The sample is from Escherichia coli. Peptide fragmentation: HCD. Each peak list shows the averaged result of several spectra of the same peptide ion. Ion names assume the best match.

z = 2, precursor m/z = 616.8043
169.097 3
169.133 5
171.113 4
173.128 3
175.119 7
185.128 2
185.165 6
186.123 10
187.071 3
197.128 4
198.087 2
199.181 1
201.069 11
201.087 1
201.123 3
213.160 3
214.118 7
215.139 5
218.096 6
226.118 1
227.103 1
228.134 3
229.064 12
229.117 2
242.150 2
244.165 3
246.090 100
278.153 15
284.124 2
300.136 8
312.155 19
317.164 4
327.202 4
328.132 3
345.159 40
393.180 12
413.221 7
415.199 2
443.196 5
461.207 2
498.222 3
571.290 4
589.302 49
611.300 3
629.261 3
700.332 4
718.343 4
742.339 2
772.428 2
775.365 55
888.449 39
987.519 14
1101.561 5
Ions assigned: 278.153 (y2) | 393.180 (y3) | 589.302 (y5) | 718.343 (y6) | 775.365 (y7) | 888.449 (y8) | 987.519 (y9) | 1101.561 (y10) | 246.090 (b2) | 345.159 (b3) | 571.290 (y5-H2O) | 700.332 (y6-H2O) | 229.064 (b2-NH3) | 328.132 (b3-NH3) | 218.096 (a2) | 317.164 (a3) | 169.133 (internal-PV-CO) | 171.113 (internal-LG) | 185.165 (internal-VL-CO) | 186.123 (internal-NV-CO) | 187.071 (internal-GE) | 197.128 (internal-PV) | 213.160 (internal-VL) | 214.118 (internal-NV) | 227.103 (internal-EP) | 284.124 (internal-GEP) | 312.155 (internal-PVD) | 327.202 (internal-NVL) | 443.196 (internal-PVDM)
Candidate: MNVLGEPVDMK
Match probability: 99%
Formula: C52H89N13O17S2; Monoisotopic mass: 1231.5941 Da; Matched intensity: 84%; Order not fixed by the main ion series: P7-V8, M10-K11